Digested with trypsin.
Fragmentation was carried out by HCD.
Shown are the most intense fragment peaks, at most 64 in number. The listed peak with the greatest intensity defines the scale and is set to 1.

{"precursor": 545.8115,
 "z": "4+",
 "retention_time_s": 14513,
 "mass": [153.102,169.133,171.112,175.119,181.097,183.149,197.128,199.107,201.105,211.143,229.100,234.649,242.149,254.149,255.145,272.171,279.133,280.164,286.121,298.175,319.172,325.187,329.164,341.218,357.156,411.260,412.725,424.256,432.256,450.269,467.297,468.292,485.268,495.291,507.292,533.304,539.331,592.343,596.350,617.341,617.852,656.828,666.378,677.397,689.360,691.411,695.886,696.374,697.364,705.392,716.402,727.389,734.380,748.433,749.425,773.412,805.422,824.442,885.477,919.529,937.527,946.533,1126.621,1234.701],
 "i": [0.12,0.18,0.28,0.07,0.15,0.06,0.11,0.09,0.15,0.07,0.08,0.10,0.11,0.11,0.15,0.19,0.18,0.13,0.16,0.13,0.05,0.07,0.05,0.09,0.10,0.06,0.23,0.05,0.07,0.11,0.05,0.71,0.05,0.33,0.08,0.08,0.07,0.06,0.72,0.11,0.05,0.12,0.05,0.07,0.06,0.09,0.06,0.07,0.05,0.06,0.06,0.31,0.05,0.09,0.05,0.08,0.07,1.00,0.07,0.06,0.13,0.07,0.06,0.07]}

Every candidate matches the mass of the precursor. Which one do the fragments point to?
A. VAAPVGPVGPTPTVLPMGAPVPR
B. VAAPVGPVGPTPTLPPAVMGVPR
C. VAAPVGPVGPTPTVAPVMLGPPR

A, peptide VAAPVGPVGPTPTVLPMGAPVPR. The counts of b and y ions that match are 19 for A, 11 for B and 13 for C.

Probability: 99%
Explained peaks:
* 175.119 = y1+
* 272.171 = y2+
* 468.292 = y4+
* 234.649 = y4++
* 539.331 = y5+
* 596.350 = y6+
* 727.389 = y7+
* 824.442 = y8+
* 412.725 = y8++
* 937.527 = y9+
* 1234.701 = y12+
* 617.852 = y12++
* 171.112 = b2+
* 242.149 = b3+
* 495.291 = b6+
* 592.343 = b7+
* 691.411 = b8+
* 748.433 = b9+
* 946.533 = b11+
* 255.145 = y2-NH3+
* 153.102 = b2-H2O+
* 1126.621 = b13-H2O+
* 467.297 = a6+
* 169.133 = int(PV-CO)
* 181.097 = int(PT-H2O)
* 183.149 = int(LP-CO)
* 197.128 = int(PV)
* 199.107 = int(PT)
* 201.105 = int(PM-CO)
* 211.143 = int(LP)
* 229.100 = int(PM)
* 254.149 = int(PVG)
* 280.164 = int(PTV-H2O)
* 286.121 = int(PMG)
* 298.175 = int(PTV)
* 325.187 = int(APVG)
* 357.156 = int(PMGA)
* 411.260 = int(PTVL)
* 450.269 = int(PVGPV)
* 507.292 = int(PVGPVG)